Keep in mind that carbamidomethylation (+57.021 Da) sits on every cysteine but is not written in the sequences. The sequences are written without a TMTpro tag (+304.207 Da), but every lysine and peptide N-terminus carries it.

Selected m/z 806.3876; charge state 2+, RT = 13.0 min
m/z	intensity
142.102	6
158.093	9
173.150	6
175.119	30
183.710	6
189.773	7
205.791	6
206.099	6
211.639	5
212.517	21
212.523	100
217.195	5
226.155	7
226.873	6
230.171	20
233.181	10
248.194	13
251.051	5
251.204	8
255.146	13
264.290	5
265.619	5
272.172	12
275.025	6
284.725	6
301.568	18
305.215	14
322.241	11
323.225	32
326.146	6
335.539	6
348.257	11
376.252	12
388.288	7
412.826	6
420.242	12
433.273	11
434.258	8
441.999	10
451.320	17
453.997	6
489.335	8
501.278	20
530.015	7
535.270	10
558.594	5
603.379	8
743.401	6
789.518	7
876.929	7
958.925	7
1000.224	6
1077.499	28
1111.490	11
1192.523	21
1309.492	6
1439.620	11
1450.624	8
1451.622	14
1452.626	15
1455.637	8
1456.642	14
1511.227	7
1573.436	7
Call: DDCSSLEQTPR, probability 99%
Molecular formula: C58[13C]7H107N17[15N]2O26S
Calculated mass: 1610.7531 Da
Mass error: +4.7 ppm
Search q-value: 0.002
From protein: Apoptosis-associated tyrosine kinase (Aatk, A0ABK0M0C0)
Residues: 712-722
Taxon: Rattus norvegicus
Observed mass: 1610.761 Da
Stretches of unproven order: C3-S5, L6-E7, Q8-T9
Ions assigned:
- 175.119: y1+
- 272.172: y2+
- 501.278: y4+
- 743.401: y6+
- 1077.499: y9+
- 1192.523: y10+
- 420.242: b1+
- 535.270: b2+
- 1111.490: b7+
- 158.093: y1-NH3+
- 255.146: y2-NH3+
- 305.215: intact tag

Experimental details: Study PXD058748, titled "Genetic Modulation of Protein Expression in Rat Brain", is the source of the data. Organism: Rattus norvegicus. Experimental condition: material: whole brain. The proteins underwent trypsin digestion. Mass spectrometer Orbitrap Fusion, fragmentation HCD.